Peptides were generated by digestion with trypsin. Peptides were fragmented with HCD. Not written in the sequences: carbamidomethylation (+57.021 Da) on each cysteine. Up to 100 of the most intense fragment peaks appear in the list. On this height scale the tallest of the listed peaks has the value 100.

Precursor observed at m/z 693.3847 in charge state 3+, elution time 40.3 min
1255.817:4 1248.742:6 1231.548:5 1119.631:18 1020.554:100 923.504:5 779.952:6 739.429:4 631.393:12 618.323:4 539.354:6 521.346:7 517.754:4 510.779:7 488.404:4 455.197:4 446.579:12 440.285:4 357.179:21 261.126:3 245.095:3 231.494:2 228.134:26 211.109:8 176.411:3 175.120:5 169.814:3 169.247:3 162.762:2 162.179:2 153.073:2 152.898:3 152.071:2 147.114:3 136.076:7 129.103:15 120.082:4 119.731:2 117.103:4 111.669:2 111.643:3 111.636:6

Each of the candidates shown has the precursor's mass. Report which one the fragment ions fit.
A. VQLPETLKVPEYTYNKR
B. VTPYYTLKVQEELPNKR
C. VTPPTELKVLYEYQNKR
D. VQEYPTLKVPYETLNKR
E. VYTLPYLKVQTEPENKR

Option: D; peptide: VQEYPTLKVPYETLNKR. Matched fragment ions of the b and y series: 2 for A, 1 for B, 1 for C, 9 for D and 1 for E.

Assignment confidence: 0.99
Ion assignments:
y8+ 1020.554
b2+ 228.134
b3+ 357.179
y9+ 1119.631
y5+ 631.393
b2-NH3+ 211.109
imm(Y) 136.076
y8++ 510.779
y13++ 779.952
internal-PTLKV 539.354
y7+ 923.504
y1+ 175.120
internal-YP 261.126